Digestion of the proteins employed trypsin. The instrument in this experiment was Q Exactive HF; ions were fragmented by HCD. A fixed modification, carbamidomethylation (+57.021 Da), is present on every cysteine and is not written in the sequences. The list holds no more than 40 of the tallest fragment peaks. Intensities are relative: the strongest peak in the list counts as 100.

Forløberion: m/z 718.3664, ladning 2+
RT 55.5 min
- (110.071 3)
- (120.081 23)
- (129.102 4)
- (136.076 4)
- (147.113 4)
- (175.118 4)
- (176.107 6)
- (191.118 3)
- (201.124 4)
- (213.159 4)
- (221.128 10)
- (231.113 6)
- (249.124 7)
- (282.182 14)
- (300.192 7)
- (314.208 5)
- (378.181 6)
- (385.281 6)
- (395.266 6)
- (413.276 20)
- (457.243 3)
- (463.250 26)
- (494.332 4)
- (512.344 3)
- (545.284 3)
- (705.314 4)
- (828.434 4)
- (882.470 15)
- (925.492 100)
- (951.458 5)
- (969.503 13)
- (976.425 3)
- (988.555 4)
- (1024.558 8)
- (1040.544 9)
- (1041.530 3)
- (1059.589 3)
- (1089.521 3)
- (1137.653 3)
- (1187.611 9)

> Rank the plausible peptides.
FTFASPTQVYFK
Confidence in the match: 0.99

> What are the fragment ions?
y1 147.113; y3 457.243; y7 882.470; y8 969.503; y9 1040.544; y10 1187.611; b2 249.124; y1-H2O 129.102; b2-H2O 231.113; b3-H2O 378.181; a2 221.128; imm F 120.081; imm Y 136.076

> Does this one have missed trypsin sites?
No missed sites.